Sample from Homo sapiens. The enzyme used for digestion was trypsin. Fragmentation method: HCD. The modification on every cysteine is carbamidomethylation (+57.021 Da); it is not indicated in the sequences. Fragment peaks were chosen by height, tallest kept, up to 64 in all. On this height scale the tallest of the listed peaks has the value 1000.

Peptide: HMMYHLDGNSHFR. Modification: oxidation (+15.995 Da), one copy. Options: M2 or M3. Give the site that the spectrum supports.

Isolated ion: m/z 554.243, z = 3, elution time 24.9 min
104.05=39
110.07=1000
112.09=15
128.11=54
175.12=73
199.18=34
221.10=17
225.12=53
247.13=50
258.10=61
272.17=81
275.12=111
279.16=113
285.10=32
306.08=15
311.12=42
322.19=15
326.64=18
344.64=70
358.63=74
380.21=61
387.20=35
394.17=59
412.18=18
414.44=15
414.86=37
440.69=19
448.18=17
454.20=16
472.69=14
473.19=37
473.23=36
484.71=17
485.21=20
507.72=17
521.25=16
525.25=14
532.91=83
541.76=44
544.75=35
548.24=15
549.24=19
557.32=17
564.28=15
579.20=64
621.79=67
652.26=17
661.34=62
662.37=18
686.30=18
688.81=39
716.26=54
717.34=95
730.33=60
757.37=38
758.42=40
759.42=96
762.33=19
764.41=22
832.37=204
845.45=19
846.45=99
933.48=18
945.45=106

It is M2, and not M3, that fits b_2 at 285.10 and y_11 2+ at 688.81. Localized to M2: HM[Oxidation]MYHLDGNSHFR.

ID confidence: very high
Annotation:
- y_1, 175.12
- y_2, 322.19
- y_6, 717.34
- y_7, 832.37
- y_8, 945.45
- y_8 2+, 473.23
- y_9 2+, 541.76
- y_11 2+, 688.81
- y_12 2+, 762.33
- b_2, 285.10
- b_4, 579.20
- b_5, 716.26
- b_5 2+, 358.63
- b_7 2+, 472.69
- y_12-CH4SO 2+, 730.33
- b_2-CH4SO, 221.10
- b_5-CH4SO, 652.26
- p-CH4SO 3+, 532.91
- p-H2O 3+, 548.24
- imm(M), 104.05
- imm(H), 110.07
- imm(R-NH3), 112.09